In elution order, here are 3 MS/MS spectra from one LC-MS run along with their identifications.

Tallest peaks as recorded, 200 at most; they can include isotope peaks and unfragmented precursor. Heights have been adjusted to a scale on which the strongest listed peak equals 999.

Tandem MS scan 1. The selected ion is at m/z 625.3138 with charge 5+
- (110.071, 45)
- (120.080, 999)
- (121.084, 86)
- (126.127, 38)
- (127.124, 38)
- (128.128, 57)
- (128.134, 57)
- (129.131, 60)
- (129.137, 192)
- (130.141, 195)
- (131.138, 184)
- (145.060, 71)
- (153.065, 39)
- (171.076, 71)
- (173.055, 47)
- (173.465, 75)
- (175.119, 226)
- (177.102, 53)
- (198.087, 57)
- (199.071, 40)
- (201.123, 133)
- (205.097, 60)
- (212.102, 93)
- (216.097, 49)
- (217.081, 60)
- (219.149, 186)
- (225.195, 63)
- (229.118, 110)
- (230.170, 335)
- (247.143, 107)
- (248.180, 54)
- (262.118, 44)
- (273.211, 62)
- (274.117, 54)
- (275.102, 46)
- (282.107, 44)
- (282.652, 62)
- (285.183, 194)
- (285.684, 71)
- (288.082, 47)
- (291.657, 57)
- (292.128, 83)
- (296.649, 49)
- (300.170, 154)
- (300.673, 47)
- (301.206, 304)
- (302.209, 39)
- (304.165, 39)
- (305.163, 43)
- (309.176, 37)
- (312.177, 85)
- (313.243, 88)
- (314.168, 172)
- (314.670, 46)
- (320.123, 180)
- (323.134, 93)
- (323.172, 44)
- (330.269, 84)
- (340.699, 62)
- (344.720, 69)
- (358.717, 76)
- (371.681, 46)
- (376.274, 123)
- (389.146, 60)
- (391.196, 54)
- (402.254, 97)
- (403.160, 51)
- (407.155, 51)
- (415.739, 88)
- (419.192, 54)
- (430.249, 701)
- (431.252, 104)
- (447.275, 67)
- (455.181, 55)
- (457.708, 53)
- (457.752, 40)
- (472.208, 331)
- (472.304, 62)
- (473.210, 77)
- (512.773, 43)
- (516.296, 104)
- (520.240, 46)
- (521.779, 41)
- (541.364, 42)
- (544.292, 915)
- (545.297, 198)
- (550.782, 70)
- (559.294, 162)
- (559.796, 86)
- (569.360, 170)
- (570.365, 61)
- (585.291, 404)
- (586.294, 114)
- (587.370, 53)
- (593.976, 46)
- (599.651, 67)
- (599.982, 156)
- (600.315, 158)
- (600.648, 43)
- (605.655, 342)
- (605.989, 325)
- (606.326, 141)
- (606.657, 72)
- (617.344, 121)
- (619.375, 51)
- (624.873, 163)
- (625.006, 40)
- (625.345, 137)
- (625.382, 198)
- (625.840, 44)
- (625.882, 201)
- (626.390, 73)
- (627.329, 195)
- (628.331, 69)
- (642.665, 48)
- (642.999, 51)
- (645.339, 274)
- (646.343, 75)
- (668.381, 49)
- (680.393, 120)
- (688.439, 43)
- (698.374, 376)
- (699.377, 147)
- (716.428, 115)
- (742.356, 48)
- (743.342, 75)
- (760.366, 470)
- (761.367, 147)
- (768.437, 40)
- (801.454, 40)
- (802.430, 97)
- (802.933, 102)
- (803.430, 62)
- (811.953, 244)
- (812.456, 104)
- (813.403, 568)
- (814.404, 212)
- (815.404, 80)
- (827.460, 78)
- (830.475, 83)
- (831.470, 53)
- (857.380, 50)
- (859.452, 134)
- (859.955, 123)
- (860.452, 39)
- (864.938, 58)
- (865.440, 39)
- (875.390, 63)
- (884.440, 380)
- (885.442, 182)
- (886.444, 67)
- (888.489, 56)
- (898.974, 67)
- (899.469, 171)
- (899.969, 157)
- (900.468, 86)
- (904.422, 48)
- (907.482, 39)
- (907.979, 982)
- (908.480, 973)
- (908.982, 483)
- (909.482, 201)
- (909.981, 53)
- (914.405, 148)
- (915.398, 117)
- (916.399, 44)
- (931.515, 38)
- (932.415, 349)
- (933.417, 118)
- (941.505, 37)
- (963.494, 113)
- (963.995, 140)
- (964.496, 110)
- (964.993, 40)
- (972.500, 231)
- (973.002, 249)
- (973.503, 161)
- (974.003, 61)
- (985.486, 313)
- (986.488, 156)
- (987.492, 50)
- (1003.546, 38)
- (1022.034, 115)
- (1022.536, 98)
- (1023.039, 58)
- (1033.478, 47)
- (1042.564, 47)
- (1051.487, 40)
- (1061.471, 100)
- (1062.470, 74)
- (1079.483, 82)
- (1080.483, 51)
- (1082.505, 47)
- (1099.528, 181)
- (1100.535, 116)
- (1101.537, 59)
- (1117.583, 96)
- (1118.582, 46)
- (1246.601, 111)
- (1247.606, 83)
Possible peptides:
#1 [TMT6plex]-AENTDN[Deamidated]GFVEPNK[TMT6plex]FNTADIIC[Carbamidomethyl]HR with an M+1 precursor [probable, 90%]
Fragment ions: immonium H 110.071, immonium F 120.080, immonium F iso1 121.084, reporter 126.127, reporter 127.124, reporter 128.128, reporter 128.134, reporter 129.131, reporter 129.137, reporter 130.141, reporter 131.138, internal-N[Deamidated]G-CO 145.060, internal-N[Deamidated]G 173.055, y1+ 175.119, internal-GF-CO 177.102, internal-NT-H2O 198.087, internal-TD-H2O 199.071, internal-VE-CO 201.123, internal-GF 205.097, internal-PN 212.102, internal-NT 216.097, internal-TD 217.081, internal-FV-CO 219.149, internal-VE 229.118, tag ion 230.170, internal-FV 247.143, internal-FN 262.118, a1+ 273.211, internal-DN[Deamidated]G 288.082, b1+ 301.206, b1+ iso1 302.209, internal-GFV 304.165, y2+ 312.177, internal-N[Deamidated]GF 320.123, a2+ 402.254, internal-N[Deamidated]GFV 419.192, b2+ 430.249, b2+ iso1 431.252, y3-NH3+ 455.181, y3+ 472.208, internal-NK[TMT6plex] 472.304, y3+ iso1 473.210, a3+ 516.296, b3+ 544.292, b3+ iso1 545.297, internal-PNK[TMT6plex] 569.360, internal-PNK[TMT6plex] iso1 570.365, y4+ 585.291, y4+ iso1 586.294, y13+++ 605.655, y13+++ iso1 605.989, y13+++ iso2 606.326, y13+++ iso3 606.657, a4+ 617.344, internal-NK[TMT6plex]F 619.375, b4-H2O+ 627.329, b4-H2O+ iso1 628.331, b4+ 645.339, b4+ iso1 646.343, y5+ 698.374, y5+ iso1 699.377, internal-PNK[TMT6plex]F 716.428, b5-H2O+ 742.356, b5-NH3+ 743.342, b5+ 760.366, b5+ iso1 761.367, y11++ 802.430, y11++ iso1 802.933, y11++ iso2 803.430, y6+ 813.403, y6+ iso1 814.404, y6+ iso2 815.404, internal-PNK[TMT6plex]FN 830.475, b6-H2O+ 857.380, y12++ 859.452, y12++ iso1 859.955, y12++ iso2 860.452, b6+ 875.390, y7+ 884.440, y7+ iso1 885.442, y7+ iso2 886.444, y13-H2O++ 898.974, y13-NH3++ 899.469, y13-NH3++ iso1 899.969, y13-NH3++ iso2 900.468, a7+ 904.422, y13++ 907.979, y13++ iso1 908.480, y13++ iso2 908.982, y13++ iso3 909.482, b7-H2O+ 914.405, internal-PNK[TMT6plex]FNT 931.515, b7+ 932.415, b7+ iso1 933.417, y14-H2O++ 963.494, y14-H2O++ iso1 963.995, y14-H2O++ iso2 964.496, y14-H2O++ iso3 964.993, y14++ 972.500, y14++ iso1 973.002, y14++ iso2 973.503, y14++ iso3 974.003, y8+ 985.486, y8+ iso1 986.488, y8+ iso2 987.492, y15++ 1022.034, y15++ iso1 1022.536, y15++ iso2 1023.039, a8+ 1051.487, b8-H2O+ 1061.471, b8-H2O+ iso1 1062.470, b8+ 1079.483, b8+ iso1 1080.483, y9-NH3+ 1082.505, y9+ 1099.528, y9+ iso1 1100.535, y9+ iso2 1101.537, y10+ 1246.601, y10+ iso1 1247.606

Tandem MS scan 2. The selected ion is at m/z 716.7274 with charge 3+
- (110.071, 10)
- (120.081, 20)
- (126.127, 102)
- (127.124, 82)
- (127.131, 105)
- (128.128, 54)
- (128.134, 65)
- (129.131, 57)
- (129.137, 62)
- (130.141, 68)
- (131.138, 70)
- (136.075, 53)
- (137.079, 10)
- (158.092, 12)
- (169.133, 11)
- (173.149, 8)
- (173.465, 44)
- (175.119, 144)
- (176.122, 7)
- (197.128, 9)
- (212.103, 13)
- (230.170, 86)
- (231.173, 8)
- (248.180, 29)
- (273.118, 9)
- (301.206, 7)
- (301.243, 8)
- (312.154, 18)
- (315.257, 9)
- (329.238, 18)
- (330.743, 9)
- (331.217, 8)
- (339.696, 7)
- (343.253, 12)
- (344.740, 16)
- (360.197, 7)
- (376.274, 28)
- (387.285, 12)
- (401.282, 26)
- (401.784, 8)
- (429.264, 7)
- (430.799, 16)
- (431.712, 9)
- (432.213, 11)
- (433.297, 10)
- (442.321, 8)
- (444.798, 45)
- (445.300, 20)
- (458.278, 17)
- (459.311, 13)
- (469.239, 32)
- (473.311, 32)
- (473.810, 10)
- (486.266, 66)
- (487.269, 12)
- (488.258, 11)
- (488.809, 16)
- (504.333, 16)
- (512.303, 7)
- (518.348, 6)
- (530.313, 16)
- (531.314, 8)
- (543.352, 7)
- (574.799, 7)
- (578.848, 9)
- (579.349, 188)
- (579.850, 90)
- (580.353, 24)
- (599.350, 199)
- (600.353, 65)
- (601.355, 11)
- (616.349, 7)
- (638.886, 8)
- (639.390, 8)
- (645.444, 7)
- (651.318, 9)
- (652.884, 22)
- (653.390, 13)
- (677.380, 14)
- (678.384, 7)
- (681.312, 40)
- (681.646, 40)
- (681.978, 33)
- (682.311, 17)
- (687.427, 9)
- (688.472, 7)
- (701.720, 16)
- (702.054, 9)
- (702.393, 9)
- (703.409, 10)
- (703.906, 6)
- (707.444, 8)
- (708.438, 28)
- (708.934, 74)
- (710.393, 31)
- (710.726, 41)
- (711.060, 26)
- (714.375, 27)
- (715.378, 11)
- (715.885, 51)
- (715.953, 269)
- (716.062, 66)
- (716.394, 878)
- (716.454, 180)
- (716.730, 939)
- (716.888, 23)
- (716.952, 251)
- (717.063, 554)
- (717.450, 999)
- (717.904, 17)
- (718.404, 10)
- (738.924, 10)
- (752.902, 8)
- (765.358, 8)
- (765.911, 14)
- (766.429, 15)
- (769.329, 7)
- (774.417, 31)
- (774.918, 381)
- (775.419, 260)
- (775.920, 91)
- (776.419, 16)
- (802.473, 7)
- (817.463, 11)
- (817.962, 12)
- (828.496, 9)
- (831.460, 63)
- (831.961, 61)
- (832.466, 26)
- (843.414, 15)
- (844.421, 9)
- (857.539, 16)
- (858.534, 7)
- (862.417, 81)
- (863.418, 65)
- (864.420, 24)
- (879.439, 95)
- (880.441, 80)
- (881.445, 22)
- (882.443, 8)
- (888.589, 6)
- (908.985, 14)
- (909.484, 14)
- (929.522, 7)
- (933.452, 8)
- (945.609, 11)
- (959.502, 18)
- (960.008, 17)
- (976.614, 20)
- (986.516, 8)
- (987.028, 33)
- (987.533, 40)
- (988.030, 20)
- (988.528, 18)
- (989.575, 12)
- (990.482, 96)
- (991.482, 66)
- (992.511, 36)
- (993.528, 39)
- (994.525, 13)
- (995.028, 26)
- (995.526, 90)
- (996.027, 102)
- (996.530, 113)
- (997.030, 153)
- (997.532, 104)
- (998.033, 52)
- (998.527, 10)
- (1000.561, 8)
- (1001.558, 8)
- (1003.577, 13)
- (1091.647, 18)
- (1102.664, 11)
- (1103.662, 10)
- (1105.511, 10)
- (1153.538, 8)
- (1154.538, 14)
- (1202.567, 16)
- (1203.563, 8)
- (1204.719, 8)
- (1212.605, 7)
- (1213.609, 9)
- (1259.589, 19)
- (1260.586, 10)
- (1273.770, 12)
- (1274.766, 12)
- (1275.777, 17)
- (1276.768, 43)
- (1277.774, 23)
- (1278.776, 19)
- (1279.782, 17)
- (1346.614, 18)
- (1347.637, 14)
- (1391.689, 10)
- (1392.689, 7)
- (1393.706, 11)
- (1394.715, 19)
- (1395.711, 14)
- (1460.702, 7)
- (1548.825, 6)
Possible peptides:
#1 [TMT6plex]-TK[TMT6plex]LSGPDFEDIPVDR with an M+1 precursor [confident, 99%]
Fragment ions: immonium F 120.081, reporter 126.127, reporter 127.124, reporter 127.131, reporter 128.128, reporter 128.134, reporter 129.131, reporter 129.137, reporter 130.141, reporter 131.138, y1-NH3+ 158.092, internal-PV-CO 169.133, y1+ 175.119, y1+ iso1 176.122, internal-PV 197.128, tag ion 230.170, tag ion iso1 231.173, y2-NH3+ 273.118, internal-PVD 312.154, b1+ 331.217, b2++ 344.740, b3++ 401.282, b3++ iso1 401.784, b4++ 444.798, b4++ iso1 445.300, y4-NH3+ 469.239, b5++ 473.311, b5++ iso1 473.810, y4+ 486.266, y4+ iso1 487.269, b7++ 579.349, b7++ iso1 579.850, b7++ iso2 580.353, y5+ 599.350, y5+ iso1 600.353, y5+ iso2 601.355, b8++ 652.884, b8++ iso1 653.390, b2+ 688.472, prec-H2O+++ 710.393, prec-H2O+++ iso1 710.726, prec-H2O+++ iso2 711.060, y6+ 714.375, y6+ iso1 715.378, prec+++ 716.394, prec+++ iso1 716.730, prec+++ iso2 717.063, b10-H2O++ 765.911, b10++ 774.918, b10++ iso1 775.419, b10++ iso2 775.920, b10++ iso3 776.419, b11++ 831.460, b11++ iso1 831.961, b11++ iso2 832.466, y7+ 843.414, y7+ iso1 844.421, b4+ 888.589, y14++ 908.985, y14++ iso1 909.484, b13++ 929.522, b5+ 945.609, b14++ 987.028, b14++ iso1 987.533, b14++ iso2 988.030, b14++ iso3 988.528, y8+ 990.482, y8+ iso1 991.482, y9+ 1105.511, y10+ 1202.567, y10+ iso1 1203.563, y11+ 1259.589, y11+ iso1 1260.586, y12+ 1346.614, b10+ 1548.825

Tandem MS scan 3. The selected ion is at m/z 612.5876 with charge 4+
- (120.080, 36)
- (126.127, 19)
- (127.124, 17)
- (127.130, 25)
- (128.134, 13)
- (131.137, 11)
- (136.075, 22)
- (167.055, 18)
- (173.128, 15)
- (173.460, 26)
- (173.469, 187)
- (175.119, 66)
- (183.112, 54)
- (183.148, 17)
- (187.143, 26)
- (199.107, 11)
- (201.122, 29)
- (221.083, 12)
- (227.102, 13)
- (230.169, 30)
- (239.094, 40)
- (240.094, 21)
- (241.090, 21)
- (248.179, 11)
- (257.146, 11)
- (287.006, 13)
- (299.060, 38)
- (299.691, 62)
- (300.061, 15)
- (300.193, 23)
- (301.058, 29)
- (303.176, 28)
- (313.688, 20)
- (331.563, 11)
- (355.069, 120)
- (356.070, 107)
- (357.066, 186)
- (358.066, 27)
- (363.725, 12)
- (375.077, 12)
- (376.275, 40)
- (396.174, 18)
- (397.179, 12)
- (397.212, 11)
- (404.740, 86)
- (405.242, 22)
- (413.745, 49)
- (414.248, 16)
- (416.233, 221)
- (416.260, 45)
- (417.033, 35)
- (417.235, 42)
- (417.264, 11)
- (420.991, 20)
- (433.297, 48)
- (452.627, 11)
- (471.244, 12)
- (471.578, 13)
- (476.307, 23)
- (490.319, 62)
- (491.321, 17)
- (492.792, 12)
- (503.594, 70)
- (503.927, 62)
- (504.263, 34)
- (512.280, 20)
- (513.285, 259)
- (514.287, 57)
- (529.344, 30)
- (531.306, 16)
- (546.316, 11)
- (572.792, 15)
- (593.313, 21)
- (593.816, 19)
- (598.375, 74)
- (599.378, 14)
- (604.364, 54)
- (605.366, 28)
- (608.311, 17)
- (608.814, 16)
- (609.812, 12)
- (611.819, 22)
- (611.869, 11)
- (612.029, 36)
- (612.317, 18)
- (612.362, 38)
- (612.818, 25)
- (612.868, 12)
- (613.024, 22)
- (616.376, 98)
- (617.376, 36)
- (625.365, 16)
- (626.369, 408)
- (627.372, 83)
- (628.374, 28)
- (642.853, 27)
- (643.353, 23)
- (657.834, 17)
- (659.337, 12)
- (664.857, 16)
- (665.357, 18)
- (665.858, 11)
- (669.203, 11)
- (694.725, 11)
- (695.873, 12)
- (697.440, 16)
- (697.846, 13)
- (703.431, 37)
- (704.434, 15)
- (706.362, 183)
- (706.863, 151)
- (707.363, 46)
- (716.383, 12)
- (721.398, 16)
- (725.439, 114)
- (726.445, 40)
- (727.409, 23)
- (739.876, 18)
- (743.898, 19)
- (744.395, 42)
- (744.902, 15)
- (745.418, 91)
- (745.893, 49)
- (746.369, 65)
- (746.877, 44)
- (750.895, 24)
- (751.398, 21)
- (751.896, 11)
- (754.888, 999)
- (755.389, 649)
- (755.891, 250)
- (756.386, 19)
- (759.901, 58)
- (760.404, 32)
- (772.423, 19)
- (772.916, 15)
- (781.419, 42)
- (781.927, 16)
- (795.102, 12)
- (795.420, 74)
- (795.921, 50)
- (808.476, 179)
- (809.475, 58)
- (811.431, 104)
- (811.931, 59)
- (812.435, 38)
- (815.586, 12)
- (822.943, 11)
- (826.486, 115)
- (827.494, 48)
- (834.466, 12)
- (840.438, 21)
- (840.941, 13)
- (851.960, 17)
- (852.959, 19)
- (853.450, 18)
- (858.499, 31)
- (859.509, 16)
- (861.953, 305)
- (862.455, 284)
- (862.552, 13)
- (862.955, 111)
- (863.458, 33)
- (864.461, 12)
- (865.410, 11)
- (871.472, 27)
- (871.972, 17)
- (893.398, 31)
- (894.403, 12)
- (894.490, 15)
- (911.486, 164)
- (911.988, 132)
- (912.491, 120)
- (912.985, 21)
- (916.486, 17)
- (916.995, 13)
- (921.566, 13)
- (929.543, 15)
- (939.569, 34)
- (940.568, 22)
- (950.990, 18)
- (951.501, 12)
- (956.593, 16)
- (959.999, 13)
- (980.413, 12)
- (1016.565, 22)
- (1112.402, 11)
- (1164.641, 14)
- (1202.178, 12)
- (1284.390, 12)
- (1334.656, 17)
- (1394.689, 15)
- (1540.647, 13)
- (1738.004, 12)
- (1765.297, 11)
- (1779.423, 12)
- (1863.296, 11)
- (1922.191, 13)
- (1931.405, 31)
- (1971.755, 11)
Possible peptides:
#1 [TMT6plex]-ADPIVTLPPEFSALESLLQR + a sodium ion in place of a proton (+21.982 Da) (site open) [probable, 90%]
Fragment ions: immonium F 120.080, reporter 126.127, reporter 127.124, reporter 127.130, reporter 128.134, reporter 131.137, internal-VT-CO 173.128, y1+ 175.119, internal-VT-H2O 183.112, internal-VT 201.122, tag ion 230.169, y2+ 303.176, b2+ 416.233, y3+ 416.260, b2+ iso1 417.235, y3+ iso1 417.264, b3+ 513.285, b3+ iso1 514.287, y4+ 529.344, a4+ 598.375, a4+ iso1 599.378, y5+ 616.376, y5+ iso1 617.376, b4+ 626.369, b4+ iso1 627.372, b4+ iso2 628.374, y11++ 657.834, a5+ 697.440, y12-NH3++ 697.846, y12++ 706.362, y12++ iso1 706.863, y12++ iso2 707.363, b5+ 725.439, b5+ iso1 726.445, y6-H2O+ 727.409, y6+ 745.418, y13-NH3++ 746.369, y13-NH3++ iso1 746.877, y13++ 754.888, y13++ iso1 755.389, y13++ iso2 755.891, y13++ iso3 756.386, b6-H2O+ 808.476, b6-H2O+ iso1 809.475, y14++ 811.431, y14++ iso1 811.931, y14++ iso2 812.435, b6+ 826.486, b6+ iso1 827.494, y7+ 858.499, y7+ iso1 859.509, y15++ 861.953, y15++ iso1 862.455, y15++ iso2 862.955, y15++ iso3 863.458, y16++ 911.486, y16++ iso1 911.988, y16++ iso2 912.491, y16++ iso3 912.985, b7-H2O+ 921.566, y8+ 929.543, b7+ 939.569, b7+ iso1 940.568, y9+ 1016.565, y12-NH3+ 1394.689

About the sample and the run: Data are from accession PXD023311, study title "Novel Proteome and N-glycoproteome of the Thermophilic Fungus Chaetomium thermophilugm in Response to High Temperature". Biological source: Thermochaetoides thermophila. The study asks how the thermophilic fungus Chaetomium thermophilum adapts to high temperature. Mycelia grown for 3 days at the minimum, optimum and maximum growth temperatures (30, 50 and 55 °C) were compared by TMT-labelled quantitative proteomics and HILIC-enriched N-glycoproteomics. Sample details: strain: CGMCC 3.17990; material: mycelium; medium: CCM medium; time: 3 days growth; temperature: 30, 50 and 55 °C mixed in one TMT set; fraction: 12. Cleavage enzyme: trypsin. Which instrument and fragmentation? Q Exactive Plus and HCD.